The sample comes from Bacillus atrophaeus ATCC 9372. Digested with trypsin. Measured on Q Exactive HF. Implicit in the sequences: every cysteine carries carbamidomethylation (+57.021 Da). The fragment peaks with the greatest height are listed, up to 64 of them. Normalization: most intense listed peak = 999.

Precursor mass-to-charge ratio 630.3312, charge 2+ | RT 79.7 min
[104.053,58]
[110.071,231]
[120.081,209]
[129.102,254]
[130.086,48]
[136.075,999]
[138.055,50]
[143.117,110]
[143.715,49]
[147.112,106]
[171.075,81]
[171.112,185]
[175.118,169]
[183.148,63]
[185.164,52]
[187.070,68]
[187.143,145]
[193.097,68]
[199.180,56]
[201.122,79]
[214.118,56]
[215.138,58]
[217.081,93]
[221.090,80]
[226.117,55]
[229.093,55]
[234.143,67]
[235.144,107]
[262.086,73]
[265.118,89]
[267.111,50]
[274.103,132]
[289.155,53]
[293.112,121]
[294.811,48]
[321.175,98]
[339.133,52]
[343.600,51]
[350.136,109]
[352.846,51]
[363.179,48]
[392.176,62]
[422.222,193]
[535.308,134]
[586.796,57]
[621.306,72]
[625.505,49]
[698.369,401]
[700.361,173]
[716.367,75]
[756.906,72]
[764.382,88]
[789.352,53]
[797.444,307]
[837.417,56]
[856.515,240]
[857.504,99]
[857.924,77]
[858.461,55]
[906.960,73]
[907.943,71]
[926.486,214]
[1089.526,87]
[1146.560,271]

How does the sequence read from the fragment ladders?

Precursor m/z = 630.3312, charge = 2+, neutral mass = 1258.648 Da.

y fragments, read from the C-terminus, starting with one water and one proton (19.018):
y1 147.112: +128.094 = K
y2 234.143: +87.031 = S
y3 321.175: +87.032 = S
y4 422.222: +101.047 = T
y5 535.308: +113.086 = L/I
y6 698.369: +163.061 = Y
y7 797.444: +99.075 = V
y8 926.486: +129.042 = E
y10 1146.560: +220.074 = a gap that fits G + Y (order open)
Between the last y ion and the whole peptide (MH+): 113.10 = L/I

Partial sequence: L[220.074 Da]EVYLTSSK. Mass does not tell L from I, so L stands for either.

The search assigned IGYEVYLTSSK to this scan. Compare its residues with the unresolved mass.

GY accounts for the 220.074 gap (calc. 220.085).
The peptide's calculated mass is 1258.645 Da.

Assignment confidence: high
What each peak is: y1-H2O+ (129.102) | y1-NH3+ (130.086) | imm Y (136.075) | a2+ (143.117) | y1+ (147.112) | b2+ (171.112) | int(LT-CO) (187.143) | int(GY-CO) (193.097) | int(LT) (215.138) | int(GY) (221.090) | y2+ (234.143) | int(YE-CO) (265.118) | int(YE) (293.112) | y3+ (321.175) | int(GYE) (350.136) | y4+ (422.222) | y5+ (535.308) | y6+ (698.369) | y7+ (797.444) | y8+ (926.486) | y10+ (1146.560)